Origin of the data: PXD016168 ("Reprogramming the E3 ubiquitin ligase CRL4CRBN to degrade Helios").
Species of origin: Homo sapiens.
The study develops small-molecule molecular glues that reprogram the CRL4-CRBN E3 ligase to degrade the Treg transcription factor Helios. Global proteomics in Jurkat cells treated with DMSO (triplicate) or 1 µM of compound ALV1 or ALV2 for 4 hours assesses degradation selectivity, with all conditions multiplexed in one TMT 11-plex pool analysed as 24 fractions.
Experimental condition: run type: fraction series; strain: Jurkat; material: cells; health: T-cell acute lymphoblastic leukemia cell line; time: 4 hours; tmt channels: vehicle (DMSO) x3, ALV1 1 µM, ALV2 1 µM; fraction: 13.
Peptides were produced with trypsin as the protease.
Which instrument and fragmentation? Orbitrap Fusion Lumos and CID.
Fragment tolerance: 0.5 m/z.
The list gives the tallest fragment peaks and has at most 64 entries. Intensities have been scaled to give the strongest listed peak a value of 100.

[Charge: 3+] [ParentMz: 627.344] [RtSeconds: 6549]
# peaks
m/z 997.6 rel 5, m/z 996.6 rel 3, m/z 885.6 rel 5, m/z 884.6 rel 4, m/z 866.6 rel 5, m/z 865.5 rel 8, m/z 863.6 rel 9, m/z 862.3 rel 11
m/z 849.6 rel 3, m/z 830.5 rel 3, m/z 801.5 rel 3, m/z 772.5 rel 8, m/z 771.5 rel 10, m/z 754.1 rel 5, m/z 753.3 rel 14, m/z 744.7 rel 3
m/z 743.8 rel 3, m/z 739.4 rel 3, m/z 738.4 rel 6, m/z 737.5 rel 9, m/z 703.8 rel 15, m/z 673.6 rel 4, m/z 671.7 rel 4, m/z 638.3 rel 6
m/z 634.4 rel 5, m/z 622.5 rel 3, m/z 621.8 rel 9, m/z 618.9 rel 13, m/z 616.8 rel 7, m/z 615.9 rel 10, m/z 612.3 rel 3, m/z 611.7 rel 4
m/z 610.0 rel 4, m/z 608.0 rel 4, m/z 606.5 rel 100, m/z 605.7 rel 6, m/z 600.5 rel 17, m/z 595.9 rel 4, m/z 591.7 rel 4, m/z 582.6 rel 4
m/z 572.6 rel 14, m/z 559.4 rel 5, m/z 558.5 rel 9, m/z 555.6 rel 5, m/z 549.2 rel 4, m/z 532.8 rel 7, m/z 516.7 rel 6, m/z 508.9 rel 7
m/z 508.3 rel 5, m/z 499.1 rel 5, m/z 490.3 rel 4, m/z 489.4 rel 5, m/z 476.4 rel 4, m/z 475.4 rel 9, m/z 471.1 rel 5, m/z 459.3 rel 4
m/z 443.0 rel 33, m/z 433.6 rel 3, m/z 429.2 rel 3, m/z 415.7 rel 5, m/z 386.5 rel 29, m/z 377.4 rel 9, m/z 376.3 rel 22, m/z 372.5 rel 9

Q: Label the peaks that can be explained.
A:
* 606.5 = a4
* 443.0 = b6++
* 386.5 = b5++
* 376.3 = y1
* 703.8 = b10++
* 572.6 = b8++
* 753.3 = b11++
* 771.5 = b5
* 475.4 = y2
* 737.5 = y4
* 865.5 = y5
* 634.4 = b4
* 508.3 = b7++
* 997.6 = b7-H2O
* 884.6 = b6
* 996.6 = y6

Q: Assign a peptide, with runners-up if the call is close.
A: (tmt)-VFGTHLMQDM(ox)VK(tmt) [fairly high]

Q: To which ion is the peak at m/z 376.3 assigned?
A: Peak m/z 376.3 -> y1: the last residue (K), charge 1+.

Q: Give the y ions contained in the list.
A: y1, y2, y4, y5 and y6.